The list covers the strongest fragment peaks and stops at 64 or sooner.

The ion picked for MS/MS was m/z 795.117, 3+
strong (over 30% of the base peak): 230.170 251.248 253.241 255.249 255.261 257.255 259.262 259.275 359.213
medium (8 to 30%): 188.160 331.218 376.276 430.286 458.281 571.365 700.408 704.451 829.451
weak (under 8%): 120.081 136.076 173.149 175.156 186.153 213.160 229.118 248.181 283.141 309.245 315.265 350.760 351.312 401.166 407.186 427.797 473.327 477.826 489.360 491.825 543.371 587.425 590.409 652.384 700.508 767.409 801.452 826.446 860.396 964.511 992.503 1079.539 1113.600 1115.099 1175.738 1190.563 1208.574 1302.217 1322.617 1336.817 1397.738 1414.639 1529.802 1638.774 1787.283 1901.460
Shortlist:
1. (tmt)-EVLEEYSENK(tmt)NTLK(tmt) (firm, 99%)
Calculated mass: 2382.3251 Da; Explained intensity: 30%; Bond coverage: 10 of 13; Protein: Optic atrophy protein 1 (MGAL_10B091414, A0A8B6EEU1); Position in protein: 216-229; Species: Mytilus galloprovincialis; Observed mass: 2382.329 Da
Ion assignments: 136.076 is imm(Y), 230.170 is intact tag, 331.218 is a1, 359.213 is b1, 376.276 is y1, 430.286 is a2, 458.281 is b2, 489.360 is y2, 543.371 is a3, 571.365 is b3, 590.409 is y3, 700.408 is b4, 704.451 is y4, 801.452 is a5, 829.451 is b5, 1079.539 is b7

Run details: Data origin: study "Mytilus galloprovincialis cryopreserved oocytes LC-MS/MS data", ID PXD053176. The origin of the sample is Mytilus galloprovincialis. Experimental condition: material: oocytes; multiplexed conditions: seawater control, DMSO 1.5 M, ethylene glycol 1.5 M, each cryoprotectant with flash freezing or monitored slow freezing; fraction: 4. Proteins were cut into peptides with trypsin. For these measurements the instrument was LTQ Orbitrap Elite.